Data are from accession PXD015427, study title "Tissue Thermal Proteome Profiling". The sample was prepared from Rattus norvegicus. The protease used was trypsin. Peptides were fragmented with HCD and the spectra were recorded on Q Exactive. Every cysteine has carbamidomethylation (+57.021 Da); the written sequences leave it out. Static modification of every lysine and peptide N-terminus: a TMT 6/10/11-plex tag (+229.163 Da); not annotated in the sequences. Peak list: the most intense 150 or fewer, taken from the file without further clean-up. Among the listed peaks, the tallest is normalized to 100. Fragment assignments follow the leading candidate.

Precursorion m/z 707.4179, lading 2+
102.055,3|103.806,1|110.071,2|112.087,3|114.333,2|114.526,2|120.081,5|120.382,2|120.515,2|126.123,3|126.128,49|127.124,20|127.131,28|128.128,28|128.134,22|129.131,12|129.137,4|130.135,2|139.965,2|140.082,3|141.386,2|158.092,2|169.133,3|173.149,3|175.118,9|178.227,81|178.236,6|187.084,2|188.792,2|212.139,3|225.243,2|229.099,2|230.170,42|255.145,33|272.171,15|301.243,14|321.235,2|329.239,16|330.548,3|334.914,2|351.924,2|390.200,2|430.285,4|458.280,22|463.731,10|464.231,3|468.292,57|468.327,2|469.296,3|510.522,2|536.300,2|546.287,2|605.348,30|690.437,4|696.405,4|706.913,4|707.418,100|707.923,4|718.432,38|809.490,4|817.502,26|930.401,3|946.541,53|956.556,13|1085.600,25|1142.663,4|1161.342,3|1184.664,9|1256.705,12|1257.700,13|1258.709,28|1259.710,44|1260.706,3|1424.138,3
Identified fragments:
102.06  imm. E
112.09  imm. R-NH3
120.08  imm. F
126.12  reporter ion
126.13  reporter ion
127.12  reporter ion
127.13  reporter ion
128.13  reporter ion
128.13  reporter ion
129.13  reporter ion
129.14  reporter ion
130.14  reporter ion
158.09  y1-NH3
175.12  y1
230.17  tag ion
255.15  y2-NH3
272.17  y2
301.24  a1
329.24  b1
390.20  internal EFL
430.29  a2
458.28  b2
468.29  y4
469.30  y4 isotope
605.35  b3
690.44  a4
696.41  y6
707.42  p 2+
707.92  p 2+ isotope
718.43  b4
809.49  y7
817.50  b5
946.54  b6
956.56  y8
1085.60  y9
1142.66  b8
Proposed sequence: VEFLVEPVPR [0.99]
Modified residues: only the fixed ones; Formula: C64[13C]4H109N14[15N]O17; Calculated mass: 1412.8230 Da; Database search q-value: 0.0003; Organism: Rattus norvegicus; Measured neutral mass: 1412.821 Da